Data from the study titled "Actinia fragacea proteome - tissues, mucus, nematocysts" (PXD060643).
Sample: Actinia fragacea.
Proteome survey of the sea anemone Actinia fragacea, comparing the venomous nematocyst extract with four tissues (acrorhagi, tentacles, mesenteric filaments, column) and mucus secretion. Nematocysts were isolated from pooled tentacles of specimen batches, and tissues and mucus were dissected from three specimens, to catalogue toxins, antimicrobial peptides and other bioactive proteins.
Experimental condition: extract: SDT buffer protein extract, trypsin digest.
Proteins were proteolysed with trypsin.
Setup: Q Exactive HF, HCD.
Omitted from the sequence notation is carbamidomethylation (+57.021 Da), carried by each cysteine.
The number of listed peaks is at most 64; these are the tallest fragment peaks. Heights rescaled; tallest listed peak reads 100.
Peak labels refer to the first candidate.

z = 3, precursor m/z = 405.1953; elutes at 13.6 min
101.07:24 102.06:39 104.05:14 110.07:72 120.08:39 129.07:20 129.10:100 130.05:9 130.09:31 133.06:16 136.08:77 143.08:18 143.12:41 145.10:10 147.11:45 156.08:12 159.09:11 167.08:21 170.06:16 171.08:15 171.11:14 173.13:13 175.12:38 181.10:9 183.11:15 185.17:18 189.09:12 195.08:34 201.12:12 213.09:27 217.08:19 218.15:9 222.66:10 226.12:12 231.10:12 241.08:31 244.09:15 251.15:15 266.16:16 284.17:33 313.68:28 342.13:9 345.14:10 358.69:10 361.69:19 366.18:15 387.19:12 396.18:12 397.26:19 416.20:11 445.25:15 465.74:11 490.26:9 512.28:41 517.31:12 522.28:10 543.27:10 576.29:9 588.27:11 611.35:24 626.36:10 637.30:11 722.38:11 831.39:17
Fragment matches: 147.11: y1+ +K, 284.17: y2+ +H, 397.26: y3+ +I, 512.28: y4+ +D, 611.35: y5+ +V, 129.10: y1-H2O+, 130.09: y1-NH3+, 266.16: y2-H2O+, 722.38: y6-NH3+, 361.69: y6-NH3++, 241.08: b2-H2O+, 342.13: b3-H2O+, 102.06: a1+, 231.10: a2+, 345.14: internal TDQ, 366.18: internal DIH, 101.07: imm Q, 110.07: imm H
Sequences that fit:
  EETDQVDIHK: 0.99
Mods: none | Molecular formula: C50H80N14O21 | Precursor mass error: +1.5 ppm | Intensity explained: 41% | Backbone bonds with an ion: 5 of 9 | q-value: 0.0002 | Protein match: Annexin (LOC116292804, A0A6P8HTJ7) | Residues: 327-336 | Precursor neutral mass: 1212.564 Da | Residues whose order the peaks leave open: E1-Q5